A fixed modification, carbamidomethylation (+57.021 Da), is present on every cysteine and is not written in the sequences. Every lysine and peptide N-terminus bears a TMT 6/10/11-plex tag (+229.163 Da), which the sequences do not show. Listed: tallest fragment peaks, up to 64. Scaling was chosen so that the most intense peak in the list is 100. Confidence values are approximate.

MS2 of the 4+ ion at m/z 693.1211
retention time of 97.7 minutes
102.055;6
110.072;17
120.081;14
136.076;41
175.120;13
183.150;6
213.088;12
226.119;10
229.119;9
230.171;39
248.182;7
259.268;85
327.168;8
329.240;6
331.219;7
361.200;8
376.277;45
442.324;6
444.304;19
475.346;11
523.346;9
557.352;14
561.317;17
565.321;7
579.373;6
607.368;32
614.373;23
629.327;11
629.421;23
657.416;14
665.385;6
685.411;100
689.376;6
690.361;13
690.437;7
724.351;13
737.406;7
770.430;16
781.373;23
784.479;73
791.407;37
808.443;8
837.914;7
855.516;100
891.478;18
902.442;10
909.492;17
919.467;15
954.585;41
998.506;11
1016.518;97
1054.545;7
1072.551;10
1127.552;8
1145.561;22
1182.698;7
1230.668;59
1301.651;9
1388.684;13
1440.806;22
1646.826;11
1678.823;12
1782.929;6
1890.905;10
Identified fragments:
* 175.120 = y1 +R
* 361.200 = y2 +W
* 561.317 = y4 +TV
* 690.361 = y5 +E
* 791.407 = y6 +T
* 919.467 = y7 +Q
* 1016.518 = y8 +P
* 1145.561 = y9 +E
* 1301.651 = y11 +GV
* 1388.684 = y12 +S
* 329.240 = b1 +V
* 442.324 = b2 +L
* 557.352 = b3 +D
* 614.373 = b4 +G
* 685.411 = b5 +A
* 784.479 = b6 +V
* 855.516 = b7 +A
* 954.585 = b8 +V
* 1182.698 = b10 +LD
* 902.442 = y7-NH3
* 998.506 = y8-H2O
* 1127.552 = y9-H2O
* 657.416 = a5
* 226.119 = int PQ
* 229.119 = int LD
* 327.168 = int PQT
* 102.055 = imm. E
* 230.171 = tag ion
Proposed sequence: VLDGAVAVLDAQSGVEPQTETVWR
Est. probability: 0.99
Chemical formula: C119[13C]4H198N31[15N]O40
Calculated mass: 2768.4548 Da
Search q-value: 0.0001
Source protein: Elongation factor G (fusA, P80868)

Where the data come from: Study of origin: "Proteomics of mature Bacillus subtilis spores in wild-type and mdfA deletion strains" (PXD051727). The sample derives from Bacillus subtilis PY79. Sample details: strain: PY79; material: mature spores; extract: high pH reversed-phase peptide fraction; fraction: 3. The protease here was trypsin. Spectra from Orbitrap Fusion.